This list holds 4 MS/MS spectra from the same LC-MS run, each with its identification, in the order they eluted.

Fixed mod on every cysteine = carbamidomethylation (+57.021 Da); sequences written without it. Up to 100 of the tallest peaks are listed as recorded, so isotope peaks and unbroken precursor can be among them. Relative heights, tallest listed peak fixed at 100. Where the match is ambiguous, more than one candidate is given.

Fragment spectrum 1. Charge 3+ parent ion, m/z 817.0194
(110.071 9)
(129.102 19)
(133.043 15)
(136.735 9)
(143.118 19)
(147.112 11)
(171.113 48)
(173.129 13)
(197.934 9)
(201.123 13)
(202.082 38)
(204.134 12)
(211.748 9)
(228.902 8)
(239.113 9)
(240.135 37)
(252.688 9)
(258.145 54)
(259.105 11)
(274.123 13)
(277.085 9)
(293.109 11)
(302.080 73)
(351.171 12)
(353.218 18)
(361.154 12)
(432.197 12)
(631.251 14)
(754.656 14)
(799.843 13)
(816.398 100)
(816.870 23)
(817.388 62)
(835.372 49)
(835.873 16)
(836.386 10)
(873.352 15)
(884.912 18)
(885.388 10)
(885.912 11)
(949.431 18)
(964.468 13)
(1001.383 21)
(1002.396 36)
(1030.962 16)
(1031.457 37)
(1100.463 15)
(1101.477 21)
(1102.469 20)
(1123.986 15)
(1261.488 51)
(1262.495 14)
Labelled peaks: 964.47 = y(8); 799.84 = y(13)(2+); 835.37 = y(14)(2+); 884.91 = y(15)(2+); 949.43 = y(16)(2+); 1030.96 = y(17)(2+); 1123.99 = y(19)(2+); 202.08 = b(2); 259.11 = b(3); 1100.46 = b(19)-NH3(2+); 110.07 = imm H; 133.04 = imm C(cam); 835.87 = y(14)(2+) M+1; 1031.46 = y(17)(2+) M+1
Possible identities:
* SNGEYEVACEHAHSCCVLLGR at M+1 (0.90)
Elemental formula: C99H154N32O35S3; Calculated monoisotopic mass: 2447.0416 Da

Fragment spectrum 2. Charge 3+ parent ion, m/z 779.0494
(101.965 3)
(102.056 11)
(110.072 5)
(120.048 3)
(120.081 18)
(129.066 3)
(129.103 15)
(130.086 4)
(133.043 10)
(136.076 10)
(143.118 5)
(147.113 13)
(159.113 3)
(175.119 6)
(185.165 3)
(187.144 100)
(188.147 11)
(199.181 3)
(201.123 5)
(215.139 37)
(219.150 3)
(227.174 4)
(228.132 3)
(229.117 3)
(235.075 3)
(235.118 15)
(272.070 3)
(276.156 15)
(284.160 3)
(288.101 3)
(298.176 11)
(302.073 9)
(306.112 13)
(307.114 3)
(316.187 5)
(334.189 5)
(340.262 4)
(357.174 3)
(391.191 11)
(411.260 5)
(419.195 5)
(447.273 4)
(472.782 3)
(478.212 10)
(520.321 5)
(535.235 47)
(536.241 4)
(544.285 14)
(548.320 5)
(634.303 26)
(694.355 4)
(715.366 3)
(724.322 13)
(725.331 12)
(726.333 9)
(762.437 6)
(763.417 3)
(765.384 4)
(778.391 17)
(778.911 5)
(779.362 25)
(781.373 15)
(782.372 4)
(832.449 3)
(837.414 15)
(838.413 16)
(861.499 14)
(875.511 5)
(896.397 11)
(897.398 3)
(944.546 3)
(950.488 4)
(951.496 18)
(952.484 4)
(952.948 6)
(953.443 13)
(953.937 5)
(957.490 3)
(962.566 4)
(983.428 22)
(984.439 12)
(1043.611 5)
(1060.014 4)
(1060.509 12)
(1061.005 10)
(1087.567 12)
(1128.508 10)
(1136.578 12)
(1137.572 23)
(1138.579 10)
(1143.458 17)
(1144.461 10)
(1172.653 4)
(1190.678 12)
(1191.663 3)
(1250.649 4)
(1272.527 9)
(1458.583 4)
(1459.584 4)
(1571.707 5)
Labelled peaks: 147.11 = y(1); 276.16 = y(2); 478.21 = y(4); 535.24 = y(5); 634.30 = y(6); 781.37 = y(7); 391.19 = y(7)(2+); 896.40 = y(8); 983.43 = y(9); 1143.46 = y(10); 1272.53 = y(11); 1458.58 = y(13); 1571.71 = y(14); 952.95 = y(17)(2+); 1060.01 = y(19)(2+); 215.14 = b(2); 316.19 = b(3); 762.44 = b(7); 962.57 = b(9); 1190.68 = b(11); 129.10 = y(1)-H2O; 130.09 = y(1)-NH3; 298.18 = b(3)-H2O; 411.26 = b(4)-H2O; 944.55 = b(9)-H2O; 472.78 = b(9)-H2O(2+); 1043.61 = b(10)-H2O; 1172.65 = b(11)-H2O; 187.14 = a(2); 201.12 = internal-LS; 229.12 = internal-VE; 235.12 = internal-PH; 334.19 = internal-PHV; 419.20 = internal-DFVG; 447.27 = internal-LPHV; 102.06 = imm E; 110.07 = imm H; 120.08 = imm F; 133.04 = imm C(cam); 188.15 = a(2) M+1; 536.24 = y(5) M+1; 782.37 = y(7) M+1; 897.40 = y(8) M+1; 953.44 = y(17)(2+) M+1; 953.94 = y(17)(2+) M+2; 984.44 = y(9) M+1; 1060.51 = y(19)(2+) M+1; 1061.01 = y(19)(2+) M+2; 1144.46 = y(10) M+1; 1459.58 = y(13) M+1
Possible identities:
* TLTLPHVLSVECSDFVGSDEK at M+2 (0.99)
Elemental formula: C101H161N25O36S; Calculated monoisotopic mass: 2332.1257 Da

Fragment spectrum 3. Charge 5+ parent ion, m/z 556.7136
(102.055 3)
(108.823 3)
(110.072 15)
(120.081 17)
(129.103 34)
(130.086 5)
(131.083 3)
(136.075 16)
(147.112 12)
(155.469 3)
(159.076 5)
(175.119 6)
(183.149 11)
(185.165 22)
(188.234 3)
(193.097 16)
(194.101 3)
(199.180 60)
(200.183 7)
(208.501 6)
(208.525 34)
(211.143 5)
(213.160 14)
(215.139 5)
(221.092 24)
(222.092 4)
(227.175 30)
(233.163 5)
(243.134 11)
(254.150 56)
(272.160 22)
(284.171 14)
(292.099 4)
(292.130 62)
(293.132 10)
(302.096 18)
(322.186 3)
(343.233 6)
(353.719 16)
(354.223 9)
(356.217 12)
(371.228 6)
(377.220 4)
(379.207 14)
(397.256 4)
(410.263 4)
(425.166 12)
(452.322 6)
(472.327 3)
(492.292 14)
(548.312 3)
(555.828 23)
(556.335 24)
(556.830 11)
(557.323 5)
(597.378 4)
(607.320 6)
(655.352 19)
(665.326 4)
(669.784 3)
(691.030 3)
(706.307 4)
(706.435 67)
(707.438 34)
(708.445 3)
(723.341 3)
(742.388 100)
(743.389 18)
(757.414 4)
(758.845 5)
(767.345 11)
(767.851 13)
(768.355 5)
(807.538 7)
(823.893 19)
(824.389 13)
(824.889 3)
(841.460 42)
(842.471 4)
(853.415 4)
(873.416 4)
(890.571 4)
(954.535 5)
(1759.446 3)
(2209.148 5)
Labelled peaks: 147.11 = y(1); 284.17 = y(2); 397.26 = y(3); 597.38 = y(5); 757.41 = y(6); 379.21 = y(6)(2+); 767.35 = y(13)(2+); 823.89 = y(14)(2+); 873.42 = y(15)(2+); 227.18 = b(2); 356.22 = b(3); 807.54 = b(7); 129.10 = y(1)-H2O; 130.09 = y(1)-NH3; 758.85 = y(13)-NH3(2+); 199.18 = a(2); 452.32 = internal-LIKP; 102.06 = imm E; 110.07 = imm H; 200.18 = a(2) M+1; 767.85 = y(13)(2+) M+1; 768.36 = y(13)(2+) M+2; 824.39 = y(14)(2+) M+1; 824.89 = y(14)(2+) M+2
Possible identities:
* LLELIKPILVLSGHDHDQCTVIHK at M+1 (0.90)
Elemental formula: C125H208N34O35S; Calculated monoisotopic mass: 2777.5262 Da

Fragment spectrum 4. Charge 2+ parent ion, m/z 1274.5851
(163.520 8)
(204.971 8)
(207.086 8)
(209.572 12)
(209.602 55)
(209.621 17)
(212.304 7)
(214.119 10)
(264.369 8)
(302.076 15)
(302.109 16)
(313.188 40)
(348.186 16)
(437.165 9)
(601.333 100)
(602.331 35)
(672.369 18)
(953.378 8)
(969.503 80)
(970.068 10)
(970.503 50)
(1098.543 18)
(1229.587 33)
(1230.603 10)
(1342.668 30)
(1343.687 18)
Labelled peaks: 348.19 = y(4); 601.33 = y(7); 672.37 = y(8); 969.50 = y(11); 1098.54 = y(12); 1229.59 = y(13); 1342.67 = y(14); 437.17 = b(4); 214.12 = internal-GVG; 602.33 = y(7) M+1; 970.50 = y(11) M+1
Possible identities:
* FSSDMSSSDFILMEPAEAPGVGSGK at M+2 (0.90)
Elemental formula: C109H168N26O40S2; Calculated monoisotopic mass: 2545.1353 Da

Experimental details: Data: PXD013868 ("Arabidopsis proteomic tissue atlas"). Sample organism: Arabidopsis thaliana. Atlas of the proteome and phosphoproteome of 30 tissues of Arabidopsis thaliana Col-0, with protein complex profiling by size-exclusion chromatography in leaf, flower and root, and a seed protein chase experiment with cycloheximide or MG132 over 8 to 24 h. Each sample was deeply fractionated offline, so runs are fractions of samples. Sample details: strain: Columbia-0; genotype: wild type. The protein sample was treated with trypsin for digestion. These are HCD spectra acquired on Q Exactive HF.